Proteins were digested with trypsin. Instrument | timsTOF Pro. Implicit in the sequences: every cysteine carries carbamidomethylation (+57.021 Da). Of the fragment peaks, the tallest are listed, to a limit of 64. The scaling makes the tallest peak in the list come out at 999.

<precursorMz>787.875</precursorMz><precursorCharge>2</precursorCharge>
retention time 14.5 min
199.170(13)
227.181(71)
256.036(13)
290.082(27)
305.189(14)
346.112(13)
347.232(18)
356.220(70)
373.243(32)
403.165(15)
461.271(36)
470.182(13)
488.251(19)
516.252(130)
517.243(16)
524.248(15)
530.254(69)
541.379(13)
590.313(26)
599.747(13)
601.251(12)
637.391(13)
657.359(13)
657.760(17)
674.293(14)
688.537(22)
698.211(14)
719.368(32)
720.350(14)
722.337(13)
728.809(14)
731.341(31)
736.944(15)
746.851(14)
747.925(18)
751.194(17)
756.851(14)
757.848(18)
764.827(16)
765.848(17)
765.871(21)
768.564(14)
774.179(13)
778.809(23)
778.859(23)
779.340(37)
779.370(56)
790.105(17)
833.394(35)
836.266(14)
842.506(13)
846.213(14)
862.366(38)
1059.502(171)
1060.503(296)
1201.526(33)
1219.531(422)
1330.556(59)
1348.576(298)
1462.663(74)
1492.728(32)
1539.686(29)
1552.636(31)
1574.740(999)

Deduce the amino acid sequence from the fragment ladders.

The precursor at m/z 787.875, charge 2+, has a neutral mass of 1573.735 Da.

With water plus a proton (19.018) as the starting point, the y ladder from the C-terminus reads:
y? 347.232: +328.214 = a gap (residues unknown)
y? 461.271: +114.039 = N
y? 590.313: +129.042 = E
y? 719.368: +129.055 = E
y? 833.394: +114.026 = N
y? 1059.502: +226.108 = a gap, perhaps E + P
y? 1219.531: +160.029 = C(+57.02)
y? 1348.576: +129.045 = E
Difference between MH+ and the last y ion: 226.17 = a gap consistent with L/I + L/I

The b-ion series, read from the N-terminus, with a start of 1.007 (one proton):
b2 227.181: +226.174 = a gap consistent with L/I + L/I
b3 356.220: +129.039 = E
b4 516.252: +160.032 = C(+57.02)

Partial sequence: <226.174>EC<226.108>NEEN<328.214>.

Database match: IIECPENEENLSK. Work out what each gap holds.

Gap 226.174 -> II (226.168)
Gap 226.108 -> PE (226.095)
Gap 328.214 -> LSK (328.211)
The whole peptide comes to 1573.729 Da, against 1573.735 measured.

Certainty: high, 99%
Ion assignments: 227.181 -> b2; 290.082 -> internal-EC; 347.232 -> y3; 356.220 -> b3; 403.165 -> internal-IEC; 461.271 -> y4; 516.252 -> b4; 530.254 -> y9 2+; 590.313 -> y5; 719.368 -> y6; 722.337 -> y12-H2O 2+; 731.341 -> y12 2+; 778.859 -> prec-H2O 2+; 779.370 -> prec-NH3 2+; 833.394 -> y7; 1059.502 -> y9; 1201.526 -> y10-H2O; 1219.531 -> y10; 1330.556 -> y11-H2O; 1348.576 -> y11; 1574.740 -> prec